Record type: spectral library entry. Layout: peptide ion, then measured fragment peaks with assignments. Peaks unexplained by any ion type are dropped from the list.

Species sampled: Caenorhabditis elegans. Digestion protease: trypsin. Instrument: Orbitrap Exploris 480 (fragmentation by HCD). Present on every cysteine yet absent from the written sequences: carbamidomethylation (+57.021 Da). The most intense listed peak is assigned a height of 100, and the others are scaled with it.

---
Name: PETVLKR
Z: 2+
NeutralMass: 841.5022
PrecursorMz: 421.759
mz: [158.091, 175.118, 199.107, 227.102, 299.702, 303.211, 308.709, 310.136, 328.149, 364.225, 373.232, 409.205, 412.749, 416.294, 427.217, 515.367, 599.382, 616.411, 727.441, 745.451]
intensity: [3, 27, 52, 44, 3, 6, 8, 4, 10, 7, 2, 2, 17, 16, 4, 17, 6, 100, 11, 69]
ann: ["y1-NH3", "y1", "a2", "b2", "y5-H2O++", "y2", "y5++", "b3-H2O", "b3", "y6-H2O++", "y6++", "b4-H2O", "precursor-H2O++", "y3", "b4", "y4", "y5-NH3", "y5", "y6-H2O", "y6"]
Confidence: high, 99%

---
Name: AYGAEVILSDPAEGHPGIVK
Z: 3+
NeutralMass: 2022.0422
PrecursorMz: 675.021
mz: [129.066, 129.101, 136.075, 147.113, 185.164, 199.180, 207.112, 213.159, 227.176, 229.117, 235.106, 258.107, 292.128, 342.202, 357.174, 363.165, 492.211, 502.777, 513.338, 560.290, 591.276, 603.813, 660.344, 707.420, 716.885, 1004.547, 1119.576, 1206.608, 1319.696]
intensity: [11, 10, 69, 17, 11, 20, 100, 10, 12, 18, 33, 26, 53, 12, 34, 13, 19, 71, 35, 17, 11, 11, 21, 21, 14, 61, 14, 46, 29]
ann: ["int(GA)", "y1-H2O", "Imm-Y", "y1", "int(VI-CO)", "int(IL-CO)", "a2", "int(VI)", "int(IL)", "int(EV)", "b2", "int(GAE)", "b3", "int(EVI)", "int(GAEV)", "b4", "b5", "y10++", "y5", "y11++", "b6", "y12++", "y13++", "y7", "y14++", "y10", "y11", "y12", "y13"]
Confidence: fairly high, 85%